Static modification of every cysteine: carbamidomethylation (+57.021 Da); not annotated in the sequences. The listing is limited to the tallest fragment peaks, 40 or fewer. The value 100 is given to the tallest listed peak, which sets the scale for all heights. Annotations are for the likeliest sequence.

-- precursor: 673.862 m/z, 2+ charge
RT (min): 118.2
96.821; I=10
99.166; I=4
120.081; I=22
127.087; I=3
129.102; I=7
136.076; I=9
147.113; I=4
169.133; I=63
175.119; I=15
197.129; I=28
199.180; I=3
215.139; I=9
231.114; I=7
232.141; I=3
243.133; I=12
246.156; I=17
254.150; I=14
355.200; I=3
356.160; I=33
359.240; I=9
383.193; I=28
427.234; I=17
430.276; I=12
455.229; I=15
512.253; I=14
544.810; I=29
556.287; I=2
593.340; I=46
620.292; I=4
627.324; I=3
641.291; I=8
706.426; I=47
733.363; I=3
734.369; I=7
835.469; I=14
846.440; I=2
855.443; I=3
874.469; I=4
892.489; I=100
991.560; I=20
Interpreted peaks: 120.081 (Imm-F) | 136.076 (Imm-Y) | 169.133 (PV-CO internal) | 175.119 (y1) | 197.129 (PV internal) | 215.139 (EI-CO internal) | 231.114 (a2) | 243.133 (EI internal) | 246.156 (y2) | 254.150 (PVG internal) | 356.160 (b3) | 359.240 (y3) | 383.193 (PVGE internal) | 427.234 (a4) | 430.276 (y4) | 455.229 (b4) | 512.253 (b5) | 544.810 (y10 2+) | 593.340 (y5) | 641.291 (b6) | 706.426 (y6) | 835.469 (y7) | 892.489 (y8) | 991.560 (y9)
Best candidate: (pyro)-QFPVGEIYALAR, probability 0.99
Mods: cyclisation to pyroglutamate on the N-terminus; Theoretical neutral mass: 1345.7030 Da; Share of listed intensity explained: 90%; Backbone bonds with an ion: 10 of 11; Protein's organism: Escherichia coli; Stretches of unproven order: Q1-F2

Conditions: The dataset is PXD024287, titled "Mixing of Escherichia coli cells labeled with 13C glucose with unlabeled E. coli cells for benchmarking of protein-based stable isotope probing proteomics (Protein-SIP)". Sample source (organism): Escherichia coli. Sample details: strain: K-12; material: cell pellet; medium: M9 minimal medium with glucose. enzyme=trypsin. Instrument = Q Exactive Plus; fragmentation = HCD.